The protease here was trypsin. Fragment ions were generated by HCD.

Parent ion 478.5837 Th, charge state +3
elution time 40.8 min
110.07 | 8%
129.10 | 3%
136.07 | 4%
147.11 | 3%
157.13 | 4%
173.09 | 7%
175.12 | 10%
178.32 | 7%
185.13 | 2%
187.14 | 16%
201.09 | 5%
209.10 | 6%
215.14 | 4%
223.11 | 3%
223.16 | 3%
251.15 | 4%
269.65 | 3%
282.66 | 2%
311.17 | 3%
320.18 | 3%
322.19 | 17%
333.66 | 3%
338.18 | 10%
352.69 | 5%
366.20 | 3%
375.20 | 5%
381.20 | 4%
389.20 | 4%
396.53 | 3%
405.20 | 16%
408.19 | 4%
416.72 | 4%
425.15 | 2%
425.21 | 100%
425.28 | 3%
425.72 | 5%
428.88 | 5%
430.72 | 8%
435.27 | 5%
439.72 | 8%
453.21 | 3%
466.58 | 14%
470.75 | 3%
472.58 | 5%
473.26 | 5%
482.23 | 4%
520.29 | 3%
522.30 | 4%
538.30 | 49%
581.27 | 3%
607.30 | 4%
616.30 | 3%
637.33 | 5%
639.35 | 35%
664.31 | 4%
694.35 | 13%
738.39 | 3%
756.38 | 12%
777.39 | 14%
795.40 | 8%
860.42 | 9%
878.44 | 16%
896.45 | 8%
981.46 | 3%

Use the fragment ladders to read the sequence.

Precursor neutral mass is 1432.729 Da (m/z 478.5837, charge state 3+).

y series, C-terminal end first, starting from the mass of water plus a proton (19.018):
y1 175.12: +156.10 = R
y2 338.18: +163.06 = Y
y3 425.21: +87.03 = S
y4 538.30: +113.09 = L/I
y5 639.35: +101.05 = T
Delta mass, final y ion to intact peptide (MH+): 794.39 = an open gap

Series: b; read from: N-terminus; start: a proton (1.007):
b2 185.13: +184.12 = a gap that fits A + L/I (order open)
b3 322.19: +137.06 = H
b4 435.27: +113.08 = L/I
b5 522.30: +87.03 = S
b6 637.33: +115.03 = D
b7 694.35: +57.02 = G
b8 795.40: +101.05 = T
b9 896.45: +101.05 = T

Putting the steps together: <184.12>HLSDGTTLSYR. This is not a full sequence. L stands for leucine or isoleucine, which have the same mass.

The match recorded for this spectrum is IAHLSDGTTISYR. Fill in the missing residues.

Gap 184.12 -> IA (184.121)
Its calculated mass is 1432.731 Da, and the precursor gives 1432.729.

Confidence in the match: 99%
Ion assignments: 425.21: y3 | 538.30: y4 | 639.35: y5 | 322.19: b3 | 878.44: b9-H2O | 187.14: TI-CO internal | 777.39: b8-H2O | 694.35: b7 | 338.18: y2 | 175.12: y1 | 110.07: Imm-H | 795.40: b8 | 896.45: b9 | 439.72: b9-H2O(2+) | 209.10: AH internal | 472.58: parent-H2O(3+) | 637.33: b6 | 435.27: b4 | 215.14: TI internal | 408.19: y3-NH3 | 389.20: b8-H2O(2+) | 522.30: b5 | 251.15: HL internal | 157.13: a2 | 136.07: Imm-Y | 269.65: y4(2+) | 981.46: y9-H2O | 311.17: y5-H2O(2+) | 616.30: y11-H2O(2+) | 453.21: HLSD internal | 520.29: y4-H2O | 223.16: HL-CO internal | 320.18: y5(2+) | 185.13: b2